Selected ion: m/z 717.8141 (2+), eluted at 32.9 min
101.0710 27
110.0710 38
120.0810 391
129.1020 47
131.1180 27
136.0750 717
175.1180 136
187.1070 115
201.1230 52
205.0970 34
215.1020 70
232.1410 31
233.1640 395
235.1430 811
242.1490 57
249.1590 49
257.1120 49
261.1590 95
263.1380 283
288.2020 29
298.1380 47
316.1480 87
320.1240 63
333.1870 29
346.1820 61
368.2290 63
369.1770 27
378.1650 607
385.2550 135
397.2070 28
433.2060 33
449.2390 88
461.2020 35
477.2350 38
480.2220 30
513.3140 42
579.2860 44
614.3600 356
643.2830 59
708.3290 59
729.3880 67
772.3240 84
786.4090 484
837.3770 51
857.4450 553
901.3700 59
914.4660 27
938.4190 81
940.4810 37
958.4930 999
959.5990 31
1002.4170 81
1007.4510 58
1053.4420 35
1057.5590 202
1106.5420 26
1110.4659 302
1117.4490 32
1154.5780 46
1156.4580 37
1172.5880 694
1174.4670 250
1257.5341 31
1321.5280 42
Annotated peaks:
mz,ion
136.0750,immonium Y
233.1640,a2
120.0810,immonium F
1110.4659,y10-64
1174.4670,y10
175.1180,y1
261.1590,b2
772.3240,y6
938.4190,y8-64
1002.4170,y8
320.1240,int(FGD)
901.3700,y7
708.3290,y6-64
643.2830,y5
837.3770,y7-64
579.2860,y5-64
1321.5280,y11
1156.4580,y10-18
1053.4420,y9-64
433.2060,b4
1117.4490,y9
232.1410,y2
1257.5341,y11-64
480.2220,y4
333.1870,y3
First choice: LFGDTEEYM[Oxidation]TGR
Conf.: very strong
Chemical formula: C61H91N15O23S | Precursor error: +0.2 ppm | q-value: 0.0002 | Protein: CRISPR system Cms endoribonuclease Csm3 (csm3, P9WJF9) | Residues: 87-98 | Stretches of unproven order: none

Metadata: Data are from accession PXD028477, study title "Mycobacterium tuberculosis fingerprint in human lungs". Organisms in this study: Homo sapiens and Mycobacterium tuberculosis H37Rv. Sample details: material: exhaled breath condensate; extract: total protein, trypsin digest. Digestion enzyme: trypsin. The instrument was Q Exactive HF-X.